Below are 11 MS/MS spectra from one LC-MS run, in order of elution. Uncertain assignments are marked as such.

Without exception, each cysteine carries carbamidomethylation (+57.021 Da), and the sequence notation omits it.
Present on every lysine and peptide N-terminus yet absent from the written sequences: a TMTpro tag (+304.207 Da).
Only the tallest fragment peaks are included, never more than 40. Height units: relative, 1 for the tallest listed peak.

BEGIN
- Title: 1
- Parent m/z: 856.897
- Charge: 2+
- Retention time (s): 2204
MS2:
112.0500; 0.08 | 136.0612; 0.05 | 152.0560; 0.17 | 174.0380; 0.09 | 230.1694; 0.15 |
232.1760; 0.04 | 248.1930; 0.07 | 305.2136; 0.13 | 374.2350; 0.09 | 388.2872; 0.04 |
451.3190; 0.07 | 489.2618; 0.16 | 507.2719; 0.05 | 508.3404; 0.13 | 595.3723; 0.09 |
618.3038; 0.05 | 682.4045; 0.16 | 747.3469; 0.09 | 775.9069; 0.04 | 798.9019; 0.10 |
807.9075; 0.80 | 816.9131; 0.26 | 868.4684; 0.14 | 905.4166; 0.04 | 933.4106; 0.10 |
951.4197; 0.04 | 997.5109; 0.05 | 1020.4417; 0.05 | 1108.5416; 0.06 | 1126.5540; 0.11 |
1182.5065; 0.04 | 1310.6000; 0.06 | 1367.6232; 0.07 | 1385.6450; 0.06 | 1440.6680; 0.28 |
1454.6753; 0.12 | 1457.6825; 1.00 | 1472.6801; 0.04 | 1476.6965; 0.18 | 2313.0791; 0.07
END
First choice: S[Phospho]DEEGESSGK
Chance of being right: 99%
Other possibilities: none close
Formula: C54[13C]14H112N13[15N]4O31P | Intensity explained: 41% | Protein's organism: Mus musculus | Cleavage: one end was not made by the enzyme
What each peak is: 305.21 (cleaved tag) | 451.32 (y1) | 489.26 (b2-H3PO4) | 508.34 (y2) | 595.37 (y3) | 618.30 (b3-H3PO4) | 682.40 (y4) | 747.35 (b4-H3PO4) | 807.91 (prec-H3PO4++) | 868.47 (y6) | 933.41 (b6-H3PO4) | 997.51 (y7) | 1020.44 (b7-H3PO4) | 1108.54 (y8-H2O) | 1126.55 (y8)

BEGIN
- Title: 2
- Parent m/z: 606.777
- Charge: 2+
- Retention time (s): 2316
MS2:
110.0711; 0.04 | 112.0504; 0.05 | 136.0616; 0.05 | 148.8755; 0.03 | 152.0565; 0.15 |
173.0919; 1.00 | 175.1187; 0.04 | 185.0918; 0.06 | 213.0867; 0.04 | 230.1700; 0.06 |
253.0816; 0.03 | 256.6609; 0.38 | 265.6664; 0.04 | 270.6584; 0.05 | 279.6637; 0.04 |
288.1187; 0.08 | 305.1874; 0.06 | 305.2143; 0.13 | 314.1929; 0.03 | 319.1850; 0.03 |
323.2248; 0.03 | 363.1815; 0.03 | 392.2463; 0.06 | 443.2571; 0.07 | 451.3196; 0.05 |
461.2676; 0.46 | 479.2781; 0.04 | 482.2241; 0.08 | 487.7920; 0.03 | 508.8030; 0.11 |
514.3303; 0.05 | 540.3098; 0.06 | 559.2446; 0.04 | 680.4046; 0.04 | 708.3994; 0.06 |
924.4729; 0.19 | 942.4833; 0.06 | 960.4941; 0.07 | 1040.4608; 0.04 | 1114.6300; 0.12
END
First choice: SS[Phospho]PPATDPG
Chance of being right: 95%
Other possibilities: none close
Formula: C42[13C]7H79N10[15N]2O21P | Intensity explained: 50% | Protein's organism: Mus musculus | Cleavage: one end was not made by the enzyme
What each peak is: 173.09 (y2) | 185.09 (internal DP-CO) | 213.09 (internal DP) | 288.12 (y3) | 305.21 (cleaved tag) | 392.25 (b1) | 461.27 (b2-H3PO4) | 482.22 (internal PPATD) | 559.24 (b2) | 942.48 (b7-H3PO4) | 1040.46 (b7)

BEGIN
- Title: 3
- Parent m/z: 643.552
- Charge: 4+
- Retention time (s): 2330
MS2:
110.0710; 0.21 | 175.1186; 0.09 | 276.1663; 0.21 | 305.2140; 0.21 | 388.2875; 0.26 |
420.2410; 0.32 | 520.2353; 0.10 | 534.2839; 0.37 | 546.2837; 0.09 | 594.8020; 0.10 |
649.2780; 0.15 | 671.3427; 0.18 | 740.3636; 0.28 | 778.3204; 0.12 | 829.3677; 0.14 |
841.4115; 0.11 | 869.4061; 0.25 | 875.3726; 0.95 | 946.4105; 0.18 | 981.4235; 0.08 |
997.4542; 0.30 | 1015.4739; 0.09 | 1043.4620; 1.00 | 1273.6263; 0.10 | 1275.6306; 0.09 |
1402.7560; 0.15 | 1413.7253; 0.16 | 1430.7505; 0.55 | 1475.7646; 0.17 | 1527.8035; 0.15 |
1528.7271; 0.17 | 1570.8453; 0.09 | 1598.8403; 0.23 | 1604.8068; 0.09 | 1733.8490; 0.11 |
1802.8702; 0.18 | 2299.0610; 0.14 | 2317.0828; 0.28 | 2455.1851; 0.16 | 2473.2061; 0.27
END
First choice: SCSTFEQWFNAPFAMTGER as its M+1 isotope
Chance of being right: 45%
Other possibilities: none close
What each peak is: 175.12 (y1) | 305.21 (cleaved tag) | 740.36 (b4) | 869.41 (b5-H2O)

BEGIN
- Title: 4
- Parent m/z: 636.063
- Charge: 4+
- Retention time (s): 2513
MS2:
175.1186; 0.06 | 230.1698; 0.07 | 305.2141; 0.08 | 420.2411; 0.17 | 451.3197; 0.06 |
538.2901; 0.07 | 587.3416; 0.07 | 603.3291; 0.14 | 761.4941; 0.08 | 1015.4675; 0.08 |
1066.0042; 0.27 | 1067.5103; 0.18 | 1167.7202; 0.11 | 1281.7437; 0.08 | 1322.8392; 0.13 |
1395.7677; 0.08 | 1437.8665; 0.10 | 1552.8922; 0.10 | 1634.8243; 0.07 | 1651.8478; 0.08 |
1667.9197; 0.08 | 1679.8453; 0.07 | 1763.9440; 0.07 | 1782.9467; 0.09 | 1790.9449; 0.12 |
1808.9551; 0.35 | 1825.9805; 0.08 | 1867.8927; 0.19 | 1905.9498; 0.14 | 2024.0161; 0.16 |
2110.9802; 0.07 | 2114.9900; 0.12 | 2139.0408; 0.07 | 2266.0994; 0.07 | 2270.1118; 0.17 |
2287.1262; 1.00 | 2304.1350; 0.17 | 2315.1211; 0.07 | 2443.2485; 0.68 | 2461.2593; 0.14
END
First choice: N[Deamidated]GS[Phospho]DDDDDEKPGKR
Chance of being right: 90%
Other possibilities: none close
Formula: C83[13C]21H169N22[15N]6O42P | Intensity explained: 18% | Protein's organism: Mus musculus
What each peak is: 175.12 (y1) | 305.21 (cleaved tag) | 420.24 (b1) | 761.49 (y4) | 1322.84 (y6) | 1437.87 (y7) | 1552.89 (y8) | 1667.92 (y9) | 1782.95 (y10) | 2024.02 (y13-H3PO4)

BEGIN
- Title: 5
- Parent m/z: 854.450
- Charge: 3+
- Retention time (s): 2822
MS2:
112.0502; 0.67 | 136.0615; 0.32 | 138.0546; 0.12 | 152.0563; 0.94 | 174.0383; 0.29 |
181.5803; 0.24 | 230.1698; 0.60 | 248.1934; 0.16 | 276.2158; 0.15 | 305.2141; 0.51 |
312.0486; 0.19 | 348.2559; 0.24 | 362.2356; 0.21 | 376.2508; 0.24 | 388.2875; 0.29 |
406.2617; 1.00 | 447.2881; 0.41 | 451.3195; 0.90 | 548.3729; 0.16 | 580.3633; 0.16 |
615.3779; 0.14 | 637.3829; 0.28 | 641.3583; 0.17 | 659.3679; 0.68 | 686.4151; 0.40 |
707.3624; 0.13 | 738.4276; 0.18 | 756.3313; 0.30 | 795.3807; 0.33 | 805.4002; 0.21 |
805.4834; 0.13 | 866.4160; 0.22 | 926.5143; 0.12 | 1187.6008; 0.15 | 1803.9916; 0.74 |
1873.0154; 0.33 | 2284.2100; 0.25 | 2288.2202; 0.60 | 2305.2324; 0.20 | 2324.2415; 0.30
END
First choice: TPSS[Phospho]PKSSSSSTTGEK as its M+1 isotope
Chance of being right: 70%
Other possibilities: TPS[Phospho]SPKSSSSSTTGEK as its M+1 isotope (20%); TPSSPKS[Phospho]SSSSTTGEK as its M+1 isotope (5%)
These differ only in where the modification sits.
Protein's organism: Mus musculus
What each peak is under the best match: 305.21 (cleaved tag) | 406.26 (b1) | 451.32 (y1) | 580.36 (y2) | 637.38 (y3) | 659.37 (b4-H3PO4) | 738.43 (y4) | 926.51 (y6) | 1187.60 (y9) | 1803.99 (y12) | 1873.02 (y13-H3PO4)

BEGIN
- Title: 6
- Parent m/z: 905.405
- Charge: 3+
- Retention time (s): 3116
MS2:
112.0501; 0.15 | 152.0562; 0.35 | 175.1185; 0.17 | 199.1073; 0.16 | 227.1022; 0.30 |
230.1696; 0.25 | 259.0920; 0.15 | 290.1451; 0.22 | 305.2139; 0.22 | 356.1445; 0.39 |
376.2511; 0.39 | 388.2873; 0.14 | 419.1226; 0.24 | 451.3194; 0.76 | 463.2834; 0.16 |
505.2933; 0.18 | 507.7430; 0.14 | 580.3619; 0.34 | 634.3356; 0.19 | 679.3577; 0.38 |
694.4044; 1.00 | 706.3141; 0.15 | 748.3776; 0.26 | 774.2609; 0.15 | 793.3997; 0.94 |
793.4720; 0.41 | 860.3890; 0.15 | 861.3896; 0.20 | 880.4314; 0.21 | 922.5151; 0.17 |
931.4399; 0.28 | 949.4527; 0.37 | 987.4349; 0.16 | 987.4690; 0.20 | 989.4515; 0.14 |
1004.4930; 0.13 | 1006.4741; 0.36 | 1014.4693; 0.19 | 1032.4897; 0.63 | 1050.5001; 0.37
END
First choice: ASSENSS[Phospho]TPEECEEVNEK
Chance of being right: 60%
Other possibilities: ASSENSST[Phospho]PEECEEVNEK (35%)
These differ only in where the modification sits.
Protein's organism: Mus musculus
What each peak is under the best match: 199.11 (internal TP) | 227.10 (internal PE) | 259.09 (internal EE) | 305.21 (cleaved tag) | 356.14 (internal PEE) | 376.25 (b1) | 419.12 (internal EEC) | 451.32 (y1) | 463.28 (b2) | 580.36 (y2) | 679.36 (b4) | 694.40 (y3) | 774.26 (internal PEECEE) | 793.40 (b5) | 793.47 (y4) | 880.43 (b6) | 922.52 (y5) | 949.45 (b7-H3PO4) | 1050.50 (b8-H3PO4)

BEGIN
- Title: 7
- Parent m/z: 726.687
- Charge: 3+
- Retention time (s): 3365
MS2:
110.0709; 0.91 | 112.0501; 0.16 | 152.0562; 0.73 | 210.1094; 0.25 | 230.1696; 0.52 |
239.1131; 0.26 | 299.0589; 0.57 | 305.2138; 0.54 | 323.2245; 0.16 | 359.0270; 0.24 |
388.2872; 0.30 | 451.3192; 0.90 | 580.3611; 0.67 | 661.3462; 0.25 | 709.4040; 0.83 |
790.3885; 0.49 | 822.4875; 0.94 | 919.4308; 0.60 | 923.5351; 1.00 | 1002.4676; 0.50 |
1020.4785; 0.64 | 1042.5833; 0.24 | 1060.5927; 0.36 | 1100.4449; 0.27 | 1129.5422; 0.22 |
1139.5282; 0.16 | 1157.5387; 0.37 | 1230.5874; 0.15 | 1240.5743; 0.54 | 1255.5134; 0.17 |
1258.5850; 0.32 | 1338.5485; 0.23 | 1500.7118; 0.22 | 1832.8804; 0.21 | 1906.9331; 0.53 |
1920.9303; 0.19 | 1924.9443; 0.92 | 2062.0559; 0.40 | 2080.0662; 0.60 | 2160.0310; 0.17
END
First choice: S[Phospho]ESAEETHTLEEK
Chance of being right: 75%
Other possibilities: SES[Phospho]AEETHTLEEK (25%)
These differ only in where the modification sits.
Protein's organism: Mus musculus
What each peak is under the best match: 110.07 (imm H) | 239.11 (internal TH) | 305.21 (cleaved tag) | 451.32 (y1) | 580.36 (y2) | 661.35 (b4-H3PO4) | 709.40 (y3) | 790.39 (b5-H3PO4) | 822.49 (y4) | 919.43 (b6-H3PO4) | 923.54 (y5) | 1020.48 (b7-H3PO4) | 1042.58 (y6-H2O) | 1060.59 (y6) | 1100.44 (b7-H2O) | 1157.54 (b8-H3PO4) | 1255.51 (b8) | 1258.59 (b9-H3PO4) | 1338.55 (b9-H2O) | 1500.71 (b11-H3PO4)

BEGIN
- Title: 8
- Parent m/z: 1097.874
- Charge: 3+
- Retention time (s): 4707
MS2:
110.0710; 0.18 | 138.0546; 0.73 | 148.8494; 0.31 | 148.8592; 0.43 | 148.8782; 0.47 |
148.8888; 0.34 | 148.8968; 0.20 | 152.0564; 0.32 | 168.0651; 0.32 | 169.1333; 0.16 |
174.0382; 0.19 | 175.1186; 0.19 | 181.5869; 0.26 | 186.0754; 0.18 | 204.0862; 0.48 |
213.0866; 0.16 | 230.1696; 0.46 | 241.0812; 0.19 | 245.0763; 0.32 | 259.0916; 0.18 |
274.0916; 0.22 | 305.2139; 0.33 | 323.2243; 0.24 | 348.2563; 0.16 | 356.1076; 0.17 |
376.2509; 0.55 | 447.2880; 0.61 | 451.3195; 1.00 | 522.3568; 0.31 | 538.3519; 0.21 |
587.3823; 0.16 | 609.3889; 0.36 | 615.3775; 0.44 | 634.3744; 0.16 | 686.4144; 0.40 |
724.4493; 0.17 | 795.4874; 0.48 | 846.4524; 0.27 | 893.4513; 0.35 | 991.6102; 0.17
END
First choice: ATEETGPVQS[Phospho]GQAN[Deamidated]CQGLSPVSVASK
Chance of being right: 40%
Other possibilities: ATEETGPVQS[Phospho]GQANCQ[Deamidated]GLSPVSVASK (15%); ATEETGPVQS[Phospho]GQ[Deamidated]ANCQGLSPVSVASK (10%); ATEETGPVQ[Deamidated]S[Phospho]GQANCQGLSPVSVASK (10%)
What each peak is under the best match: 305.21 (cleaved tag) | 348.26 (a1) | 376.25 (b1) | 451.32 (y1) | 538.35 (y2) | 609.39 (y3) | 795.49 (y5) | 893.45 (b6) | 991.61 (y7)

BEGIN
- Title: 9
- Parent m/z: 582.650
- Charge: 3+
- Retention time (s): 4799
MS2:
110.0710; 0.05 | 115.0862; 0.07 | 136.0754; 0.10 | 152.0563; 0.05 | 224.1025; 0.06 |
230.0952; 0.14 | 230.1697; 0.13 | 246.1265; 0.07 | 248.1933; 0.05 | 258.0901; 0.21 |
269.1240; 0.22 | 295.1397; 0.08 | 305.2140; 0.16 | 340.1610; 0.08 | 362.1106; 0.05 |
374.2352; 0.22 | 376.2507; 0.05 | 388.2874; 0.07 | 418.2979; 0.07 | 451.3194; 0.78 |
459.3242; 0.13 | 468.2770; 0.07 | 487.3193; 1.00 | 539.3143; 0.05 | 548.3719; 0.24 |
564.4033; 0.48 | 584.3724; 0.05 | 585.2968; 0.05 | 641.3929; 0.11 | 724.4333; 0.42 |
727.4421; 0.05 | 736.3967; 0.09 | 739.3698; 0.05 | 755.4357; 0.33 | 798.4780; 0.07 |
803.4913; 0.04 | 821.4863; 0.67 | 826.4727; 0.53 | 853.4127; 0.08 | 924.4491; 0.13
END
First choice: S[Phospho]LPGNAPCLK as its M+1 isotope
Chance of being right: 99%
Other possibilities: none close
Formula: C61[13C]14H128N15[15N]4O23PS | Intensity explained: 75% | Protein's organism: Mus musculus
What each peak is: 230.10 (internal PC-CO) | 258.09 (internal PC) | 269.12 (internal PGN) | 305.21 (cleaved tag) | 340.16 (internal PGNA) | 451.32 (y1) | 487.32 (b2-H3PO4) | 564.40 (y2) | 584.37 (b3-H3PO4) | 585.30 (b2) | 641.39 (b4-H3PO4) | 724.43 (y3) | 739.37 (b4) | 755.44 (b5-H3PO4) | 821.49 (y4) | 826.47 (b6-H3PO4) | 853.41 (b5) | 924.45 (b6)

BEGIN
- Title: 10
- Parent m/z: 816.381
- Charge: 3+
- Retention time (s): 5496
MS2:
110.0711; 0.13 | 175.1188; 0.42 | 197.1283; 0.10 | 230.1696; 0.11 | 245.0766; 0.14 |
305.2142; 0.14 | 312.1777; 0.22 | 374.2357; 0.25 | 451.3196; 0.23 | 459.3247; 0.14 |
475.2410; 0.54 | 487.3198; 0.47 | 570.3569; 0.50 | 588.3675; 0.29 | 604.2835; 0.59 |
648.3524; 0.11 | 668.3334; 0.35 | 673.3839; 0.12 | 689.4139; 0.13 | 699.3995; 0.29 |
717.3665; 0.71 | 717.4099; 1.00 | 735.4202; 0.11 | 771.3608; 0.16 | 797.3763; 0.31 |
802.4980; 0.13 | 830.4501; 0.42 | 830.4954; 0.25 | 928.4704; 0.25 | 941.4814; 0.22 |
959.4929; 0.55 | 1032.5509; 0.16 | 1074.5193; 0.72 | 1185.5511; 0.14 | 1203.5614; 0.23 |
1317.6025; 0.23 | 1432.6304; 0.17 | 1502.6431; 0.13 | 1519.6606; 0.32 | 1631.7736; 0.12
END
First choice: S[Phospho]ITEISDNEDELLEYHR
Chance of being right: 99%
Other possibilities: none close
Formula: C95[13C]7H161N24[15N]2O41P | Intensity explained: 79% | Protein's organism: Mus musculus | Cleavage: one end was not made by the enzyme
What each peak is: 110.07 (imm H) | 175.12 (y1) | 245.08 (internal ED) | 305.21 (cleaved tag) | 312.18 (y2) | 475.24 (y3) | 487.32 (b2-H3PO4) | 588.37 (b3-H3PO4) | 604.28 (y4) | 668.33 (b3-H2O) | 717.37 (y5) | 717.41 (b4-H3PO4) | 797.38 (b4-H2O) | 830.45 (y6) | 830.50 (b5-H3PO4) | 928.47 (b5) | 941.48 (y7-H2O) | 959.49 (y7) | 1032.55 (b7-H3PO4) | 1074.52 (y8) | 1185.55 (y9-H2O) | 1203.56 (y9) | 1317.60 (y10) | 1432.63 (y11) | 1502.64 (y12-NH3) | 1519.66 (y12)

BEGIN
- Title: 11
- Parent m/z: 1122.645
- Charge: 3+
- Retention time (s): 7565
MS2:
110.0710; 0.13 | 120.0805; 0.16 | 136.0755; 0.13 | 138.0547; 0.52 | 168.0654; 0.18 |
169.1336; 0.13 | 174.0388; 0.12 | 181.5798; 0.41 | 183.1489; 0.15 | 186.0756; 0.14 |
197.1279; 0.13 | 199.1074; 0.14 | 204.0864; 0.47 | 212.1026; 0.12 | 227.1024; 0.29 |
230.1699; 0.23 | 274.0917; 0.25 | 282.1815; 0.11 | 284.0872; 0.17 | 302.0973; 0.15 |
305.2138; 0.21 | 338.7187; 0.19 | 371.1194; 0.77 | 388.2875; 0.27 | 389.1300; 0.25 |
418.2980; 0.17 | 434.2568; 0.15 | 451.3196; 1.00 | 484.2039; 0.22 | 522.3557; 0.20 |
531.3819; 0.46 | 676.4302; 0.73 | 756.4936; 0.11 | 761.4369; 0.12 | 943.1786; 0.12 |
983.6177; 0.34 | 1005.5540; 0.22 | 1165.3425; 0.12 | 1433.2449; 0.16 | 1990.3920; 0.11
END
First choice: LLGRLELS[Phospho]LT[Phospho]LKQNEVLPGAK as its M+1 isotope
Chance of being right: 85%
Other possibilities: none close
Formula: C127[13C]21H259N31[15N]6O45P2 | Intensity explained: 29% | Protein's organism: Mus musculus
What each peak is: 305.21 (cleaved tag) | 338.72 (y4++) | 418.30 (b1) | 451.32 (y1) | 522.36 (y2) | 531.38 (b2) | 676.43 (y4)

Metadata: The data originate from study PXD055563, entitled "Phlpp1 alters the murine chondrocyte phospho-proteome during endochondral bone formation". Taxon: Mus musculus. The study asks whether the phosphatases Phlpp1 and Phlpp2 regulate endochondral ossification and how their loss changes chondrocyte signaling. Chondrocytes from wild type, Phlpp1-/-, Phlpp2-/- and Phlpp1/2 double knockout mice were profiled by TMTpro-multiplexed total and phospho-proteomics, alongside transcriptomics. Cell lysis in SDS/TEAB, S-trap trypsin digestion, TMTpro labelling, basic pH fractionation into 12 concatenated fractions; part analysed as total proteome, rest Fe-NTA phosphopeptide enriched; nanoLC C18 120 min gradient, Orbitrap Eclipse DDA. Recorded for this sample: material: chondrocytes; extract: phosphopeptide enriched (Fe-NTA); fraction: 02. Digestion protease: trypsin.